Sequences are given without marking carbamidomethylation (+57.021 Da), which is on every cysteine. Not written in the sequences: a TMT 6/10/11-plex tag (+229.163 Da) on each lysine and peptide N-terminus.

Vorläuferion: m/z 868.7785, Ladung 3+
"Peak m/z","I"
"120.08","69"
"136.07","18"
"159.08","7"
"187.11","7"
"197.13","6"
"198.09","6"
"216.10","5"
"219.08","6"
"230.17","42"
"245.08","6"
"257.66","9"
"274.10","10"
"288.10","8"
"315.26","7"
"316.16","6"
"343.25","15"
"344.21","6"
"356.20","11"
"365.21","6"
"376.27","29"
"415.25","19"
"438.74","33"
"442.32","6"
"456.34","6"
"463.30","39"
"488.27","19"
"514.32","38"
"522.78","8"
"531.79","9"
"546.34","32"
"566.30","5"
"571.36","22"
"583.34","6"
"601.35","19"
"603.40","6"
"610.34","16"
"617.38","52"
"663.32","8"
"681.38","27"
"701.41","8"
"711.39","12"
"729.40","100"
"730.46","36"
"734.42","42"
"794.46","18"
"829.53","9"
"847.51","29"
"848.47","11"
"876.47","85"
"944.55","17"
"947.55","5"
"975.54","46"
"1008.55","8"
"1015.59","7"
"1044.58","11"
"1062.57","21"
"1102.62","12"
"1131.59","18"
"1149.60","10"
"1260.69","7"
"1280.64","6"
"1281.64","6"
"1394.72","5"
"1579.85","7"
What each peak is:
y1 376.27
y2 463.30
y3 610.34
y4 681.38
y5 794.46
y7 1008.55
b1 344.21
b2 415.25
b3 514.32
b4 601.35
b5 729.40
b6 876.47
b7 975.54
b8 1062.57
b9 1149.60
b10 1280.64
y3-CH4SO 546.34
y4-CH4SO 617.38
y5-CH4SO 730.46
y6-CH4SO 829.53
y7-CH4SO 944.55
y8-CH4SO 1015.59
y8-NH3++ 531.79
y9-CH4SO 1102.62
y11-CH4SO 1260.69
b4-H2O 583.34
b5-H2O 711.39
b9-H2O 1131.59
a5 701.41
a6 848.47
a7 947.55
internal SA 159.08
internal VS 187.11
internal SQ-H2O 198.09
internal SQ 216.10
internal SM 219.08
internal SAD 274.10
imm(F) 120.08
cleaved tag 230.17
b10 13C 1281.64
Candidates:
* NAVSQFVSSMSASADVLAM(+15.99)SK (0.99)
Molecular formula: C105[13C]8H188N26[15N]2O37S2
Backbone bonds with an ion: 16 of 20
Neutral mass: 2603.314 Da
Order taken from the database: S11-A14, D15-V16

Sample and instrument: Protease: trypsin. Which fragmentation method? HCD.